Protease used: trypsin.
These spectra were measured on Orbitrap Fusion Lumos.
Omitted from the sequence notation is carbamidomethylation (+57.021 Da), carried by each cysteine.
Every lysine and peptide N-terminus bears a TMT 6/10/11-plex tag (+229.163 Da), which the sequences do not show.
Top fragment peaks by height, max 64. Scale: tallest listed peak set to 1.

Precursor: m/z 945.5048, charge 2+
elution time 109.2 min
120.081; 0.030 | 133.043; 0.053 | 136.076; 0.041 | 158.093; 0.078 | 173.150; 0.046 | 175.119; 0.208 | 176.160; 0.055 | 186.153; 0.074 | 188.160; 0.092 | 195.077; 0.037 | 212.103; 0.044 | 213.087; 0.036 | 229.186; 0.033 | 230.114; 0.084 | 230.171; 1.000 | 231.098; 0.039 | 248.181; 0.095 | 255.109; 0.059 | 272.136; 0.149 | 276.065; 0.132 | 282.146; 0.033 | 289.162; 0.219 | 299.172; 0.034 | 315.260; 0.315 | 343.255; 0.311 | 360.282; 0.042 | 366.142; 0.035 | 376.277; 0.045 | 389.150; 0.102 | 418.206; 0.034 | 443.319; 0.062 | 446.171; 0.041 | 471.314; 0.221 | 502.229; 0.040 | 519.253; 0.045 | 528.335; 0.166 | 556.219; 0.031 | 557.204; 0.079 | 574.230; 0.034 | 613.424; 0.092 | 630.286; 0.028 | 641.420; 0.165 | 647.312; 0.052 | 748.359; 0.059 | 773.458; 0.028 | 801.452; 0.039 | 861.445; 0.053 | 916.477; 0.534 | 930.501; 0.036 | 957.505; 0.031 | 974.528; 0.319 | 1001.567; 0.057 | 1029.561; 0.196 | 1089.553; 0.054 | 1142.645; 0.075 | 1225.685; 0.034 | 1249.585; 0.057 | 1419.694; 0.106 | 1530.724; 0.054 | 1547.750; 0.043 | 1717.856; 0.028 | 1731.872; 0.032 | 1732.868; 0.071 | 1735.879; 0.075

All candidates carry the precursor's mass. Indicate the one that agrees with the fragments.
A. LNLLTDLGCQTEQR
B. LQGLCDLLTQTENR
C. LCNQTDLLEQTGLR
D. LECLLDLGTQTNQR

LQGLCDLLTQTENR, option B.

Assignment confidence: secure, 99%
Ion assignments: 230.171 [cleaved tag]; 916.477 [b6]; 974.528 [y8]; 315.260 [a1]; 343.255 [b1]; 471.314 [b2]; 289.162 [y2]; 175.119 [y1]; 1029.561 [b7]; 528.335 [b3]; 641.420 [b4]; 272.136 [y2-NH3]; 276.065 [int(CD)]; 1419.694 [y12]; 389.150 [int(LCD)]; 613.424 [a4]; 230.114 [int(TQ)]; 158.093 [y1-NH3]; 1142.645 [b8]; 443.319 [a2]; 748.359 [y6]; 1001.567 [a7]; 1249.585 [y10]; 1530.724 [y13-NH3]; 1089.553 [y9]; 133.043 [imm. C(cam)]; 861.445 [y7]; 647.312 [y5]; 519.253 [y4]; 212.103 [int(TQ-H2O)]; 1547.750 [y13]; 446.171 [int(GLCD)]; 502.229 [y4-NH3]; 231.098 [int(TE)]; 801.452 [b5]; 213.087 [int(TE-H2O)]; 418.206 [y3]; 299.172 [int(QGL)]; 1225.685 [b9-H2O]; 957.505 [y8-NH3]; 773.458 [a5]; 630.286 [y5-NH3]